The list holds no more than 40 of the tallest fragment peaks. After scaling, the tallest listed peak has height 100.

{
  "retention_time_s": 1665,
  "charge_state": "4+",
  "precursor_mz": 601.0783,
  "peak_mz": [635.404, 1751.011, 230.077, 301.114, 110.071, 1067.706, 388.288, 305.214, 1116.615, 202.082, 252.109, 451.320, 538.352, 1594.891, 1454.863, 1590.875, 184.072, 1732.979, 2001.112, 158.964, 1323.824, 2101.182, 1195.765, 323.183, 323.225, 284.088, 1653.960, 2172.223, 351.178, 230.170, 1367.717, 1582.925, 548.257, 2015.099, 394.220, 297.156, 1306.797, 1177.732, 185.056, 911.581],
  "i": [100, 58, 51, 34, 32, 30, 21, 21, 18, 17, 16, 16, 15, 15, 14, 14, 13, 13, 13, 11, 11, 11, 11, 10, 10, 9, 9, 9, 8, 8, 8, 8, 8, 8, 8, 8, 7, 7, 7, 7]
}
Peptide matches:
* NDAVGGHPAQMQQK[+304.2071]PSK[+304.2071] (99%)
PTMs: a TMTpro tag on K14 and a TMTpro tag on K17
Formula: C90[13C]14H171N27[15N]4O31S
Mass error: +0.5 ppm
Share of listed intensity explained: 71%
Backbone bonds with an ion: 12 of 16
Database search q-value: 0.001
Precursor neutral mass: 2400.284 Da
Residues the ladder does not order: N1-D2, V4-H7
What each peak is:
- y1, 451.320
- y2, 538.352
- y3, 635.404
- y4, 1067.706
- y5, 1195.765
- y6, 1323.824
- y7, 1454.863
- y8, 1582.925
- y9, 1653.960
- y10, 1751.011
- y14, 2101.182
- y15, 2172.223
- b2, 230.077
- b3, 301.114
- y6-17, 1306.797
- b3-17, 284.088
- a2, 202.082
- internal GGH, 252.109
- internal PAQ, 297.156
- internal VGGH, 351.178
- immonium H, 110.071
- cleaved tag, 305.214

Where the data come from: Sample: Rattus norvegicus. The sample: material: hippocampus; time: young adult (8 weeks old at start); tmt mix: ethanol gavage and water gavage rats; fraction: 24. Enzyme: trypsin. Instrument for these spectra: Q Exactive HF.